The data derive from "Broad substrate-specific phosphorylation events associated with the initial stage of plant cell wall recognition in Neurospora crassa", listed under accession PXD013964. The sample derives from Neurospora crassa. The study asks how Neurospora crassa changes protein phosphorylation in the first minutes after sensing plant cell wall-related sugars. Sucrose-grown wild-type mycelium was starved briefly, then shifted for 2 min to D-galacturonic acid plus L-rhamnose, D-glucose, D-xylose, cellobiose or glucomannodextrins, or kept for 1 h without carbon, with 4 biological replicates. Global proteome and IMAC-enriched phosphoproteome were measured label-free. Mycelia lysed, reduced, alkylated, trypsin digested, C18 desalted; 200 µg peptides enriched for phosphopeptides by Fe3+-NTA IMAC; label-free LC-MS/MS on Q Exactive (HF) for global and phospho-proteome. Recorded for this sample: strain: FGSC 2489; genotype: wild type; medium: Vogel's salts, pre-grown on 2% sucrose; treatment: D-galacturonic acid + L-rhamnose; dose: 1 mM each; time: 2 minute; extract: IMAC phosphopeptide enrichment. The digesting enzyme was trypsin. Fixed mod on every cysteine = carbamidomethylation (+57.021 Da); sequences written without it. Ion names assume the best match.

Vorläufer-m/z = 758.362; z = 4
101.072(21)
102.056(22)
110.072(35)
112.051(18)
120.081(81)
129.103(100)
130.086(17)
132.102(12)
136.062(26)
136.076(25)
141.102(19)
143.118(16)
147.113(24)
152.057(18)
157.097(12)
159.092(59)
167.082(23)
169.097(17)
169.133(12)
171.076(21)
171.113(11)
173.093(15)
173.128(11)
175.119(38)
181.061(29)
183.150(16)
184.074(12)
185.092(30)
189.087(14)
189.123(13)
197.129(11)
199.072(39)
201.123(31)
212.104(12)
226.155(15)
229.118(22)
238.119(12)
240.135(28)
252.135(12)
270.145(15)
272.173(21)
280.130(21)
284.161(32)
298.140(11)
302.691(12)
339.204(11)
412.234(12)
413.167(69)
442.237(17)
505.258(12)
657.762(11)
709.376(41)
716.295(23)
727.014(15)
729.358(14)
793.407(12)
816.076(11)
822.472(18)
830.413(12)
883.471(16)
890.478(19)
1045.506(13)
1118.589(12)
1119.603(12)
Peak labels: y1 at 175.119, y7 at 729.358, y8 at 830.413, y10 at 1045.506, b2 at 189.087, b9++ at 505.258, b2-H2O at 171.076, b3-H2O at 284.161, imm Q at 101.072, imm H at 110.072, imm W at 159.092
Match: TSLWPNGRPPSIAT(+79.97)PSATASQTSHASTAR (very weak, 30%); TSLWPNGRPPS(+79.97)IATPSATASQTSHASTAR (very weak, 10%); TSLWPNGRPPSIATPS(+79.97)ATASQTSHASTAR (very weak, 10%)
The fragments leave the site open.
Measured neutral mass: 3029.419 Da